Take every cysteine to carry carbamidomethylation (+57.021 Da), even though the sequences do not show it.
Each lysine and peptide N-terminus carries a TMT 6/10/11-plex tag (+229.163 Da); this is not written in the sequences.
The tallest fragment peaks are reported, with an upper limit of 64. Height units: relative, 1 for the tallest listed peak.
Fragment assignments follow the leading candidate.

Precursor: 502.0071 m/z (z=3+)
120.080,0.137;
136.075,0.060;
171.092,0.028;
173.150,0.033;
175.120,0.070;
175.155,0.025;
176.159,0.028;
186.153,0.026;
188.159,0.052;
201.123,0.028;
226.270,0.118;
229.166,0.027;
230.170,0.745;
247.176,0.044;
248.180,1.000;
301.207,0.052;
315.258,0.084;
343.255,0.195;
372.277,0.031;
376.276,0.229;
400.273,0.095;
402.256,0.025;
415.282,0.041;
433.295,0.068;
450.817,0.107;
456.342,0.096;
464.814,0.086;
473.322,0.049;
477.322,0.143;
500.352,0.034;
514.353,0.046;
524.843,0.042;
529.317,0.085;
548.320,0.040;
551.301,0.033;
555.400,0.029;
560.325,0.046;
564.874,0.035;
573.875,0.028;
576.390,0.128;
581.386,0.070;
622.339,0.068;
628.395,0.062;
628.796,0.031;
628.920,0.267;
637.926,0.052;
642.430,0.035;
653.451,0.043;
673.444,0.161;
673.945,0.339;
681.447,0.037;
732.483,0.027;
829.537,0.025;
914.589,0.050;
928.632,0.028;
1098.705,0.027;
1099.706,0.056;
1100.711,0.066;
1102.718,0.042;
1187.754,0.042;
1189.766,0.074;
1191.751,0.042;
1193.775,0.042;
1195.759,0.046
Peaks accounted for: 376.276 y1; 524.843 y5^2; 581.386 y6^2; 343.255 b1; 456.342 b2; 450.817 b4^2; 500.352 b5^2; 564.874 b6^2; 315.258 a1; 230.170 tag ion
Plausible peptides:
#1 ILSKVEK, probability 0.75
#2 LLSKVEK, probability 0.10
Measured neutral mass: 1502.999 Da

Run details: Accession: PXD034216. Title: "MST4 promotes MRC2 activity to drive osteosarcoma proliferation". Taxonomy: Homo sapiens. Recorded for this sample: strain: SaOS-2; material: osteosarcoma cells; tmt mix: MST4 overexpression and empty vector control, three replicates each. Digestion protease: trypsin. Precursors were fragmented using HCD; instrument: Orbitrap Fusion.